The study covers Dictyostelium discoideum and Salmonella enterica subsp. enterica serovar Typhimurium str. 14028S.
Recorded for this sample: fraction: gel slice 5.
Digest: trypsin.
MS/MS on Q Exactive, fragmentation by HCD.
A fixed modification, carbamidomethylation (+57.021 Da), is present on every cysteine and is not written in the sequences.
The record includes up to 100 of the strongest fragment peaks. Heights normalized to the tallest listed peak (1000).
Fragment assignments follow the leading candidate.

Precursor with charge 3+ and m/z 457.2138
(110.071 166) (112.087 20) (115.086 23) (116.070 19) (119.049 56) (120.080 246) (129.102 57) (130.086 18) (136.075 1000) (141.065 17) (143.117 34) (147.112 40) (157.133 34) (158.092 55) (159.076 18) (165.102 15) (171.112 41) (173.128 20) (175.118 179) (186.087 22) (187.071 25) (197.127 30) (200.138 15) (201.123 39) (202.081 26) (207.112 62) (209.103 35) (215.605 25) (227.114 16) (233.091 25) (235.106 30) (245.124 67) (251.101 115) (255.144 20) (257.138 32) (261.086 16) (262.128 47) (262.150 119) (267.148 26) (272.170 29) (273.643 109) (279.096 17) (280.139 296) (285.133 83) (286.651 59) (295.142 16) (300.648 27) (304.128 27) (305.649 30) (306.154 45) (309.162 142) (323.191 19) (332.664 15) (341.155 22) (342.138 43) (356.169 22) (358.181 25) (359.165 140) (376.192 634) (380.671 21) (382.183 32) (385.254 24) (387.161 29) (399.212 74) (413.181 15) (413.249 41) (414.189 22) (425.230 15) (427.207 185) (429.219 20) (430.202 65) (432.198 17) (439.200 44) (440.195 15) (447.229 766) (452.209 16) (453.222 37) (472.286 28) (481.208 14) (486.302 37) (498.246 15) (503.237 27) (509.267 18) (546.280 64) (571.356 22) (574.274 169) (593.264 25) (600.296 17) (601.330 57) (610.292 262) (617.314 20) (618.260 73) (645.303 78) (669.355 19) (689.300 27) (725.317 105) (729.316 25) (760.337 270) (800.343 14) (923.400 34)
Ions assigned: 175.118 [y1], 262.150 [y2], 376.192 [y3], 447.229 [y4], 610.292 [y5], 305.649 [y5++], 725.317 [y6], 280.139 [b3], 427.207 [b4], 574.274 [b5], 760.337 [b7], 380.671 [b7++], 923.400 [b8], 158.092 [y1-NH3], 245.124 [y2-NH3], 358.181 [y3-H2O], 359.165 [y3-NH3], 429.219 [y4-H2O], 430.202 [y4-NH3], 215.605 [y4-NH3++], 593.264 [y5-NH3], 262.128 [b3-H2O], 115.086 [a2], 399.212 [a4], 546.280 [a5], 159.076 [internal-AD-CO], 186.087 [internal-AN], 187.071 [internal-AD], 202.081 [internal-NS], 207.112 [internal-YA-CO], 209.103 [internal-AH], 235.106 [internal-YA], 251.101 [internal-DY-CO], 257.138 [internal-HF-CO], 267.148 [internal-FF-CO], 279.096 [internal-DY], 285.133 [internal-HF], 295.142 [internal-FF], 356.169 [internal-AHF], 432.198 [internal-HFF], 481.208 [internal-FFAD], 503.237 [internal-AHFF], 110.071 [imm(H)], 112.087 [imm(R-NH3)], 120.080 [imm(F)], 136.075 [imm(Y)]
Match: AAHFFADYANSR (almost certain)
Modifications: none
Molecular formula: C62H84N18O18
Calculated mass: 1368.6211 Da
Mass error: -1.1 ppm
Bonds covered: 9 of 11
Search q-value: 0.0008
Protein match: 4-aminobutyrate aminotransferase (gabT, Q55FI1)
Protein's organism: Dictyostelium discoideum
Stretches of unproven order: A1-H3